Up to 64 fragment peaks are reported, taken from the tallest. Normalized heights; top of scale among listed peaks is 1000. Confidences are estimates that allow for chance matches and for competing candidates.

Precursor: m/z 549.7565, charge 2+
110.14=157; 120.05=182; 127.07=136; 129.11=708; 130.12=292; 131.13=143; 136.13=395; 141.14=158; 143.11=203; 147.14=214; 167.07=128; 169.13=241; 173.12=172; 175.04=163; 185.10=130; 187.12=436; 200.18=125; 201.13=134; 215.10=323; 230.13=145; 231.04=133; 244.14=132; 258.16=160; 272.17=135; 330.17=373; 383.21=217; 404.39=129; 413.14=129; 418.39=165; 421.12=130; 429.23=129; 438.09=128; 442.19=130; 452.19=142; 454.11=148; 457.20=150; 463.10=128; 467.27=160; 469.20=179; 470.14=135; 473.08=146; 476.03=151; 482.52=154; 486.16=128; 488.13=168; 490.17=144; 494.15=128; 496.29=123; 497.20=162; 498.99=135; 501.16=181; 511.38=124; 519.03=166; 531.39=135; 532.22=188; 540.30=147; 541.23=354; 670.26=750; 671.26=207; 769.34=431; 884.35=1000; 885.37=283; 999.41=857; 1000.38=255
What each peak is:
129.11,y1-H2O
147.14,y1
187.12,a2
215.10,b2
330.17,b3
429.23,b4
670.26,y5
671.26,y5 13C
769.34,y6
884.35,y7
885.37,y7 13C
999.41,y8
1000.38,y8 13C
Plausible peptides: {"VDDVKS(+79.97)DIK": "80%", "VDDVKS(+79.97)IDK": "10%"}
The peaks leave doubt about the order of one residue pair.
Observed mass: 1097.498 Da

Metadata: Species: Plasmodium berghei anka. Experimental condition: strain: ANKA; extract: anti-HA co-immunoprecipitation. The fragment scans are low resolution (about ±0.5 m/z).